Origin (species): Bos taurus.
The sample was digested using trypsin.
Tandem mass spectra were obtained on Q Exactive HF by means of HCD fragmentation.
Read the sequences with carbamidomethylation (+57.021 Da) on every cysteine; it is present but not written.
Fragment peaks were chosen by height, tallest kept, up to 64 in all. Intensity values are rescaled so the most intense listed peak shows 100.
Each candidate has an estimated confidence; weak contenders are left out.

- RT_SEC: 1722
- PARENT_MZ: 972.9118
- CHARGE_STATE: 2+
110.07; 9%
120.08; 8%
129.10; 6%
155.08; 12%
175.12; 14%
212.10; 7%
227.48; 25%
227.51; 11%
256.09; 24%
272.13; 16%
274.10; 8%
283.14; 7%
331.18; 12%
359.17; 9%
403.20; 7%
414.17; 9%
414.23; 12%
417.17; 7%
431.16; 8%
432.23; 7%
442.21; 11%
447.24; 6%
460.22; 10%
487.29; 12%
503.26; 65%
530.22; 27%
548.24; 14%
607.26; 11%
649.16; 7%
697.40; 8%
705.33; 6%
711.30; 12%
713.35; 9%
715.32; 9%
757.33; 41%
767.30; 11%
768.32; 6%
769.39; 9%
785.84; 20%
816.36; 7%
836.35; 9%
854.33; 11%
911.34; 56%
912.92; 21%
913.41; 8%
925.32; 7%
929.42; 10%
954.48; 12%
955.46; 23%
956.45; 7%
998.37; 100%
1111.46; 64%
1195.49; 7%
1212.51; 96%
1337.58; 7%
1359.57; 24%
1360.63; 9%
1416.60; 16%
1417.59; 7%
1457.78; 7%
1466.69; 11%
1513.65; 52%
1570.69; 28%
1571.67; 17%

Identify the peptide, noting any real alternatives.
{"DSATGPGFTLSGSCCQGSR": "almost certain, 99%"}

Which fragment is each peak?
{"imm. F": 120.08, "GP internal": 155.08, "y1": 175.12, "GPG internal": 212.10, "b3-H2O": 256.09, "b3": 274.10, "GPGF internal": 359.17, "b5-H2O": 414.17, "y5": 607.26, "b8-H2O": 715.32, "y14^2": 757.33, "y6": 767.30, "y15^2": 785.84, "b9-H2O": 816.36, "y16^2": 836.35, "y7": 854.33, "y8": 911.34, "b10-H2O": 929.42, "y9": 998.37, "y10": 1111.46, "y11-NH3": 1195.49, "y11": 1212.51, "y12": 1359.57, "y13": 1416.60, "y14": 1513.65, "y15": 1570.69}

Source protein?
Ly6/PLAUR domain-containing protein 3 (LYPD3, F1MHK5), residues 204 to 222.

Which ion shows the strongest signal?
Peak m/z 998.37 -> y9: the last 9 residues (SGSCCQGSR), charge 1+.

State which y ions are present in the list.
y1, y5, y6, y7, y8, y9, y10, y11, y12, y13, y14, y15 and y16.